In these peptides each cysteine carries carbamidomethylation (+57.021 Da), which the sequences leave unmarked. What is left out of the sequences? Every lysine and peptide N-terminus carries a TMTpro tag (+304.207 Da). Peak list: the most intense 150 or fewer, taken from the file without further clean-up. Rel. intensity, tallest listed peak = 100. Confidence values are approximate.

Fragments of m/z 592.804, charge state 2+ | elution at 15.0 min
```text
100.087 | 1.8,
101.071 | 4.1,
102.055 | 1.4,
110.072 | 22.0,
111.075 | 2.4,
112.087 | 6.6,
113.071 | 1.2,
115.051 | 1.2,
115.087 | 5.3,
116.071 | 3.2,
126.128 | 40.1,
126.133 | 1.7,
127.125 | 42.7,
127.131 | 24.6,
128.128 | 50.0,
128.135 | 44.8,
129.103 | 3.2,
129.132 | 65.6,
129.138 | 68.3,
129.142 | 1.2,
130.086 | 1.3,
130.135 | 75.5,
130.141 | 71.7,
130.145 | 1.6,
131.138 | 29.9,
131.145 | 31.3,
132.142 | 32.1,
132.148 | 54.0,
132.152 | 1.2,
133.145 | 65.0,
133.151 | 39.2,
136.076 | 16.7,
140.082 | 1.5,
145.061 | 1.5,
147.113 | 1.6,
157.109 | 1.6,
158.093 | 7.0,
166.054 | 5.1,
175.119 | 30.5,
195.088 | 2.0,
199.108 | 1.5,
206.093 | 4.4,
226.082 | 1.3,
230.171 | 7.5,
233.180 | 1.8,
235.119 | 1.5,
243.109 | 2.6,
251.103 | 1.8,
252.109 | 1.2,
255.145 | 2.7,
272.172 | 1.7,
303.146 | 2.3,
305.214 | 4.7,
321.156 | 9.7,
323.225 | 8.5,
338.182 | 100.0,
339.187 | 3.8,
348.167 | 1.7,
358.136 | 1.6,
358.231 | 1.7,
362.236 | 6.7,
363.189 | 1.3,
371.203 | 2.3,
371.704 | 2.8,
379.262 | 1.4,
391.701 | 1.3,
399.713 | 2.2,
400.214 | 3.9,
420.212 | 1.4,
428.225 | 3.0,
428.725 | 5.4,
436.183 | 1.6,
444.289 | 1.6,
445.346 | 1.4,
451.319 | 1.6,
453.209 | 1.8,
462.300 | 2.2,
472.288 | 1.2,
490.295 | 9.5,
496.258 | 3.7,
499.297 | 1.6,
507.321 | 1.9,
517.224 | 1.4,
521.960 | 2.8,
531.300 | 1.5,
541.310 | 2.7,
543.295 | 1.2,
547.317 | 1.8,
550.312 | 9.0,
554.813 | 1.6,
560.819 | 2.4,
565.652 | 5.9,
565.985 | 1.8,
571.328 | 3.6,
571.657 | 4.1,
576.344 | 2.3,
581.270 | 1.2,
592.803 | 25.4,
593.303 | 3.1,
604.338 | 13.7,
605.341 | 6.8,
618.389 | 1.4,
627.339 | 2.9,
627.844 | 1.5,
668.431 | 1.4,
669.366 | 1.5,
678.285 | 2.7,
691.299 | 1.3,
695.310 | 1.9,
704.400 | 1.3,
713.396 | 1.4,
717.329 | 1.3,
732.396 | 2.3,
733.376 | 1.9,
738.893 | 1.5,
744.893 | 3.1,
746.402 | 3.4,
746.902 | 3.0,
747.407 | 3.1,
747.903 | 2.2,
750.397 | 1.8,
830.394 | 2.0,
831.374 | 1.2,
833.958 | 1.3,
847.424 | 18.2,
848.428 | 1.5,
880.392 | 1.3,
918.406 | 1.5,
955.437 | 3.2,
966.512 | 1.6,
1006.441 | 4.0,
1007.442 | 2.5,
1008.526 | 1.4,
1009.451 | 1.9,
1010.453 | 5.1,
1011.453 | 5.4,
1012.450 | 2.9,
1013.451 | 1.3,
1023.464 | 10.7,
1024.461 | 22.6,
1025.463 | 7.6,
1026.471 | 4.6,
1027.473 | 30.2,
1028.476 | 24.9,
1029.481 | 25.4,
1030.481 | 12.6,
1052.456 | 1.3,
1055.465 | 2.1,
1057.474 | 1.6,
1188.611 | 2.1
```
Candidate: GQNQDYR (prob. 0.99)
Modifications: only the fixed ones; Molecular formula: C43[13C]7H78N14[15N]2O17; Calculated monoisotopic mass: 1183.5906 Da
Ion assignments: 338.182 [y2]; 130.135 [reporter]; 130.141 [reporter]; 129.138 [reporter]; 129.132 [reporter]; 133.145 [reporter]; 132.148 [reporter]; 128.128 [reporter]; 128.135 [reporter]; 127.125 [reporter]; 126.128 [reporter]; 133.151 [reporter]; 132.142 [reporter]; 131.145 [reporter]; 175.119 [y1]; 131.138 [reporter]; 592.803 [parent++]; 127.131 [reporter]; 847.424 [b5]; 136.076 [imm Y]; 604.338 [b3]; 321.156 [y2-NH3]; 490.295 [b2]; 158.093 [y1-NH3]; 605.341 [b3 13C]; 362.236 [b1]; 112.087 [imm R-NH3]; 305.214 [intact tag]; 101.071 [imm Q]; 339.187 [y2 13C]; 593.303 [parent++ 13C]; 678.285 [y5-NH3]; 243.109 [int QN]; 732.396 [b4]; 576.344 [a3]; 462.300 [a2]; 830.394 [b5-NH3]; 695.310 [y5]; 453.209 [y3]; 126.133 [reporter]; 358.136 [int NQD]; 130.145 [reporter]; 436.183 [y3-NH3]; 157.109 [y1-H2O]; 848.428 [b5 13C]; 704.400 [a4]; 132.152 [reporter]; 581.270 [y4]; 129.142 [reporter]; 472.288 [b2-H2O]

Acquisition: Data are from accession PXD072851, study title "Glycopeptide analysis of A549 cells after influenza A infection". Sample details: organism: Homo sapiens; influenza A virus; strain: A549; material: cells; fraction: F14. The digestion used trypsin. Dissociation method: HCD.